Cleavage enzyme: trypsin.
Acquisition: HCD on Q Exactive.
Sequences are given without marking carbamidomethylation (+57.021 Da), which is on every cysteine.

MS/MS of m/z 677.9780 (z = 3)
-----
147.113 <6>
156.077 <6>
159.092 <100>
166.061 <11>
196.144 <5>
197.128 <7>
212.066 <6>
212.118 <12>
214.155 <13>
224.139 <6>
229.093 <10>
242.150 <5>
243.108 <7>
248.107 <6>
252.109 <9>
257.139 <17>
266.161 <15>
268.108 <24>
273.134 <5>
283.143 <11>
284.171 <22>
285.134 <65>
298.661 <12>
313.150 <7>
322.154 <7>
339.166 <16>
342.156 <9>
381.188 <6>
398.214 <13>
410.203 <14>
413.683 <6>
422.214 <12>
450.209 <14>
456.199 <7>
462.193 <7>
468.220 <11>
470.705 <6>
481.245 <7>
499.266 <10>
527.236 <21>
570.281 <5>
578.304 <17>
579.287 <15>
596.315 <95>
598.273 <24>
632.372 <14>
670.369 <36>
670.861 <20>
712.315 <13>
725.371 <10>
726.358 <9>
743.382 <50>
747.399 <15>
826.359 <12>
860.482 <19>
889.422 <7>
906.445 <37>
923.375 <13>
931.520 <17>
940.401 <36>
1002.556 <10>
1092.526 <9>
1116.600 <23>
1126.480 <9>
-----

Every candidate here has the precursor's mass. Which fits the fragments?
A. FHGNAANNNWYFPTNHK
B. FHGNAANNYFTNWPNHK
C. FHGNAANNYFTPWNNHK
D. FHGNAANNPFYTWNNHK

FHGNAANNNWYFPTNHK (A). The number of matched b and y ions is 20 for A, 11 for B, 11 for C and 11 for D.

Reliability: 0.99
Fragment ions:
  147.113 y1
  284.171 y2
  398.214 y3
  499.266 y4
  596.315 y5
  298.661 y5²⁺
  743.382 y6
  906.445 y7
  1092.526 y8
  285.134 b2
  342.156 b3
  456.199 b4
  527.236 b5
  598.273 b6
  712.315 b7
  826.359 b8
  413.683 b8²⁺
  940.401 b9
  470.705 b9²⁺
  1126.480 b10
  266.161 y2-H2O
  381.188 y3-NH3
  578.304 y5-H2O
  579.287 y5-NH3
  725.371 y6-H2O
  726.358 y6-NH3
  889.422 y7-NH3
  923.375 b9-NH3
  462.193 b9-NH3²⁺
  257.139 a2
  570.281 a6
  229.093 int(NN)
  243.108 int(GNA)
  252.109 int(NH)
  313.150 int(PTN)
  450.209 int(PTNH)
  159.092 imm W